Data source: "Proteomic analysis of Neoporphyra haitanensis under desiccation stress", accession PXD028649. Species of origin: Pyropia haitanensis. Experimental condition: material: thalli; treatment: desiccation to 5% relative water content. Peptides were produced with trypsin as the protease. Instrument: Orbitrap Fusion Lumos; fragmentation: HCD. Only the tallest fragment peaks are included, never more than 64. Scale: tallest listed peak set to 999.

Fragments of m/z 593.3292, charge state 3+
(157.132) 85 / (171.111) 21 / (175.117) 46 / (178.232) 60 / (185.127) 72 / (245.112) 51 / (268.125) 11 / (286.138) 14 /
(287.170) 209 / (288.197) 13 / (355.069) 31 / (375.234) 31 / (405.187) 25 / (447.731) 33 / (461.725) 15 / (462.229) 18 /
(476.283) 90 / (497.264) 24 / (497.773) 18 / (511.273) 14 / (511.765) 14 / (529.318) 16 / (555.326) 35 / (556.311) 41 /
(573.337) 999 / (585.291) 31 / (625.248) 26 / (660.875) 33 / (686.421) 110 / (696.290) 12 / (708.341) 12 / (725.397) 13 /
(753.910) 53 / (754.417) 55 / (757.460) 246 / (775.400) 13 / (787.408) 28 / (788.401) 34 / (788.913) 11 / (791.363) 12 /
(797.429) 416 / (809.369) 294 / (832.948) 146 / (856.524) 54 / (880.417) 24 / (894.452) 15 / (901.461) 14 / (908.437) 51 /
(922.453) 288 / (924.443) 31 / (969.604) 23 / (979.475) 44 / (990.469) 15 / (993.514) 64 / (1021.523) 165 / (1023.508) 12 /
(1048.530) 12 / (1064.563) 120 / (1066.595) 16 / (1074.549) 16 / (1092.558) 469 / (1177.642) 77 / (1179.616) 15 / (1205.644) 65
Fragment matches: {"157.132": "a2", "171.111": "internal VA", "175.117": "y1", "185.127": "b2", "286.138": "internal PTS", "287.170": "y5++", "375.234": "y3", "476.283": "y4", "555.326": "y5-H2O", "556.311": "y5-NH3", "573.337": "y5", "660.875": "y12++", "686.421": "y6", "725.397": "y13++", "753.910": "y14++", "754.417": "y14++ isotope", "757.460": "y7", "788.913": "y15-NH3++", "791.363": "b8-H2O", "797.429": "y15++", "809.369": "b8", "832.948": "y16++", "856.524": "y8", "894.452": "a9", "922.453": "b9", "969.604": "y9", "1021.523": "b10", "1064.563": "a11", "1074.549": "b11-H2O", "1092.558": "b11", "1177.642": "a12", "1205.644": "b12"}
Putative peptide: LASGELTDIVAIPTSIR and a sodium ion in place of a proton (+21.982 Da), position not fixed by the fragments (90%)
Protein match: Uncharacterized protein (I4F81_008456, A0ACC3C727) | Protein positions: 45-61 | Measured neutral mass: 1776.966 Da